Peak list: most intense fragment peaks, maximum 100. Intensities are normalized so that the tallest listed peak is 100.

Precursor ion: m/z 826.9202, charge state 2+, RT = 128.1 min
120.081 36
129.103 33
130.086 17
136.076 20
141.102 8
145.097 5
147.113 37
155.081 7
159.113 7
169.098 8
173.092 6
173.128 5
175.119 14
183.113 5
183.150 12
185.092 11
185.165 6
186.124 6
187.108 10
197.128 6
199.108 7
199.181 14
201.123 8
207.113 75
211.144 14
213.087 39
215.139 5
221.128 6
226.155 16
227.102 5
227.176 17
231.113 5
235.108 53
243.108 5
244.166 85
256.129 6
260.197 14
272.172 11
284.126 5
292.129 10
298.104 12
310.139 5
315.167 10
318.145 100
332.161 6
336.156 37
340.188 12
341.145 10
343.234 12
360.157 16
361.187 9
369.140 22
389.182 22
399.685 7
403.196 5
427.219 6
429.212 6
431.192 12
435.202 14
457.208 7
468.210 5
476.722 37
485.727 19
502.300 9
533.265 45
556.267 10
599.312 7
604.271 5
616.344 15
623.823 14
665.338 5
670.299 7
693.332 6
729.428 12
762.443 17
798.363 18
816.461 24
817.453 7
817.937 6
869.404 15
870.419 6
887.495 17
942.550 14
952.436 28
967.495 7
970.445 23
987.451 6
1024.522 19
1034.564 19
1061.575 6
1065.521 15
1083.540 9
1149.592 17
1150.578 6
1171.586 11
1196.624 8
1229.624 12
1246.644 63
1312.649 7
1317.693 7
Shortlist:
* SFTAPDFASLNNQIK (prob. 99%)
PTMs: none; Precursor mass error: +3.2 ppm; Share of listed intensity explained: 44%; Bond coverage: 12 of 14; Protein match: Protein irg-7 (irg-7, A0A131MBU3); Location: 2183-2197; Species: Caenorhabditis elegans
Ions assigned: 318.145 = b(3)-18; 207.113 = a(2); 1246.644 = y(11); 235.108 = b(2); 336.156 = b(3); 147.113 = y(1); 120.081 = F immonium; 129.103 = y(1)-18; 816.461 = y(7); 389.182 = b(4)-18; 1034.564 = y(9); 130.086 = y(1)-17; 1149.592 = y(10); 887.495 = y(8); 360.157 = int PDF; 616.344 = y(5); 260.197 = y(2); 623.823 = y(11)^2; 431.192 = int APDF; 1229.624 = y(11)-17; 729.428 = y(6); 315.167 = int SLN; 502.300 = y(4); 1317.693 = y(12); 599.312 = y(5)-17; 429.212 = int SLNN; 284.126 = int APD

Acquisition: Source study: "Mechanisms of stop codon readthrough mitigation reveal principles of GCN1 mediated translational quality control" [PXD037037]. Organisms in this study: Caenorhabditis elegans and Homo sapiens. Digestion was done with trypsin. The fragmentation method was HCD, and the measurements were made on Q Exactive HF.